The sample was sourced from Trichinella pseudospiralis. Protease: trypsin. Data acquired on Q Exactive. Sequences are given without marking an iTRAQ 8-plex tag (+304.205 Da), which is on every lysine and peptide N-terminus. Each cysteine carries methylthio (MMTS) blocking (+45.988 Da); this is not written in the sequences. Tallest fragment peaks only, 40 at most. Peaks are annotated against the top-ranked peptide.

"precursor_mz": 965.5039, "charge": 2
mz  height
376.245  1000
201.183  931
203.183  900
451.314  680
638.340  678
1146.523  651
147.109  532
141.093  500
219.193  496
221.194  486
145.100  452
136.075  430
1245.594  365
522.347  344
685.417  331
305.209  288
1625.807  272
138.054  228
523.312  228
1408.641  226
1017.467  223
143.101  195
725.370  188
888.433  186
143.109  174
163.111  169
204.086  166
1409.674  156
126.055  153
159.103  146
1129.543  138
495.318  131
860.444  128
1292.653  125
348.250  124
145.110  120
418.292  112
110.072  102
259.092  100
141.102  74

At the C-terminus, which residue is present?
K (lysine).

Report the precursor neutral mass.
Evaluating 2 × (m/z − 1.00728) gives 1928.993 Da.

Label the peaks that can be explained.
136.08 [imm(Y)]; 259.09 [internal EE]; 305.21 [tag ion]; 348.25 [a1]; 376.25 [b1]; 451.31 [y1]; 495.32 [a2]; 522.35 [y2]; 523.31 [b2]; 638.34 [b3]; 685.42 [y3]; 725.37 [b4]; 888.43 [b5]; 1017.47 [b6]; 1146.52 [b7]; 1245.59 [b8]; 1292.65 [y8]; 1408.64 [b9]

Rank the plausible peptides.
AFDSYEEVYAK
Match confidence: confident
Runners-up: none found

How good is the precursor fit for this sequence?
The theoretical value, m/z 965.5063, yields a relative error of -2.5 ppm.

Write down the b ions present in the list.
b1, b2, b3, b4, b5, b6, b7, b8 and b9.